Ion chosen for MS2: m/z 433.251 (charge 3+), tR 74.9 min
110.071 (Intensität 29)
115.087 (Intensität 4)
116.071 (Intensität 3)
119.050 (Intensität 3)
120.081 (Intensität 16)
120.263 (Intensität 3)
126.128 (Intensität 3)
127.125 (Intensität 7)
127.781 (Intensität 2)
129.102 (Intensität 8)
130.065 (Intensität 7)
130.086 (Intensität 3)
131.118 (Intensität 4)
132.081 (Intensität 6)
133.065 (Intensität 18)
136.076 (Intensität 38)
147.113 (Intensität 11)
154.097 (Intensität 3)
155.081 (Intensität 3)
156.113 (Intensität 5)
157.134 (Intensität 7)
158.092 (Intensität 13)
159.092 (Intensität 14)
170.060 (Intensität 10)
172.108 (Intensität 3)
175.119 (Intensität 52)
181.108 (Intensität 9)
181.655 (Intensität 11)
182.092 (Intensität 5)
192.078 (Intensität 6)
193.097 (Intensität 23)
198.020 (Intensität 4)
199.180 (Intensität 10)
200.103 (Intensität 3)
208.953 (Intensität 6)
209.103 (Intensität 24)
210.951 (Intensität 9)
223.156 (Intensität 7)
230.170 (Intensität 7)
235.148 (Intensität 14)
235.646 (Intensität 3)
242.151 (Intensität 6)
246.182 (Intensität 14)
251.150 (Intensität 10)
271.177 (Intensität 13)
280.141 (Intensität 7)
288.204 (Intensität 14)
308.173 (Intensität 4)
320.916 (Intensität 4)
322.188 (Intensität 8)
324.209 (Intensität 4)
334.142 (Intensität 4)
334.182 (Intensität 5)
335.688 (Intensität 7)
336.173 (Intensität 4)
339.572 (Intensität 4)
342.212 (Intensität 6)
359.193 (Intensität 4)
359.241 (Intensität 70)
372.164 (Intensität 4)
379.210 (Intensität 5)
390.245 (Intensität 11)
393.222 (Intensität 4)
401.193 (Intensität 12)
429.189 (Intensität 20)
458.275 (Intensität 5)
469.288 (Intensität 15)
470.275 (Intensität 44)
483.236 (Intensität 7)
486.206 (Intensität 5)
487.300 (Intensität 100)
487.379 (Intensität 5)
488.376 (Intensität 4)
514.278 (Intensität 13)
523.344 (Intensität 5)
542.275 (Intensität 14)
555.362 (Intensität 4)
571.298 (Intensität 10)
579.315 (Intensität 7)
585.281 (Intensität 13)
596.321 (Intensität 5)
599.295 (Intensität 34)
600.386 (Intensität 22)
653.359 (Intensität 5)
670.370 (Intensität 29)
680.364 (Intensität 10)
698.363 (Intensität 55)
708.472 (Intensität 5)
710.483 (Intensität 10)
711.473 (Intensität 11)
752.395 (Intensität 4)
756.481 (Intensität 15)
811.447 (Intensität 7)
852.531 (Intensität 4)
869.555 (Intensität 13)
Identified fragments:
  487.30 y4
  359.24 y3
  698.36 b7
  175.12 y1
  470.28 y4-NH3
  136.08 immonium Y
  599.30 b6
  110.07 immonium H
  670.37 a7
  209.10 int. AH
  193.10 a2
  600.39 y5
  429.19 b4
  469.29 y4-H2O
  756.48 y7
  288.20 y2
  542.28 b5
  271.18 y2-NH3
  869.56 y8
  158.09 y1-NH3
  514.28 a5
  401.19 a4
  251.15 int. HI
  571.30 a6
  181.11 int. AH-CO
  322.19 int. AHI
  223.16 int. HI-CO
  811.45 b8
  242.15 int. IQ
  342.21 y3-NH3
  379.21 int. AHIG
  852.53 y8-NH3
  308.17 int. HIG
  172.11 int. QA-CO
  200.10 int. QA
Putative peptide: GYAHIGVIQALR, 99%
Formula: C59H96N18O15
Explained intensity: 65%
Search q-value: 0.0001
From protein: Uncharacterized NTE family protein Rv1063c (Rv1063c, P9WIY9)
Organism: Mycobacterium tuberculosis
Observed mass: 1296.731 Da
Residues the ladder does not order: G1-H4

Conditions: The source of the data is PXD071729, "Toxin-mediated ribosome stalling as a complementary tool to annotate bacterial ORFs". Species: Mycobacterium tuberculosis H37Rv. Cleavage enzyme: trypsin. For these measurements the instrument was Orbitrap Eclipse.